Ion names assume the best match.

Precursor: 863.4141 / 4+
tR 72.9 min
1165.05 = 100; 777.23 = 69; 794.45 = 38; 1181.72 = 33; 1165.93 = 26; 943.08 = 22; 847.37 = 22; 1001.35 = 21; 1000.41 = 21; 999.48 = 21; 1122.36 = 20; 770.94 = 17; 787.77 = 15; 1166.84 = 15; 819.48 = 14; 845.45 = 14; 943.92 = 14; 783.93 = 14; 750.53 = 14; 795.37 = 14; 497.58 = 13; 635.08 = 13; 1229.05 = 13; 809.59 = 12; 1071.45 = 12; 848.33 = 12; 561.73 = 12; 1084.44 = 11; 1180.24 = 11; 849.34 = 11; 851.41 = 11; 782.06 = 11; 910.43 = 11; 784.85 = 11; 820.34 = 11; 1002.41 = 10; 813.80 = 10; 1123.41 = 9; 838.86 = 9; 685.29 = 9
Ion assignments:
497.58 → b8 2+
561.73 → b9 2+
777.23 → y21 3+
783.93 → b13 2+ or b21 3+
847.37 → b7
848.33 → b7 isotope
943.08 → y17 2+
999.48 → y18 2+
1084.44 → y9-H2O
1122.36 → b9
1123.41 → b9 isotope
1165.05 → y21 2+
1229.05 → y22 2+
Ranked matches: {"FRCPETLFQPSFIGMESAGIHETTYNSIM[Oxidation]K": "40%", "FRCPETLFQPSFIGM[Oxidation]ESAGIHETTYNSIMK": "20%", "anything else": "40%"}
These differ only in where the modification sits.
Measured neutral mass: 3449.627 Da

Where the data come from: Digest: trypsin. Fragment ions were generated by CID. MS2 resolution: low (0.5 m/z tolerance).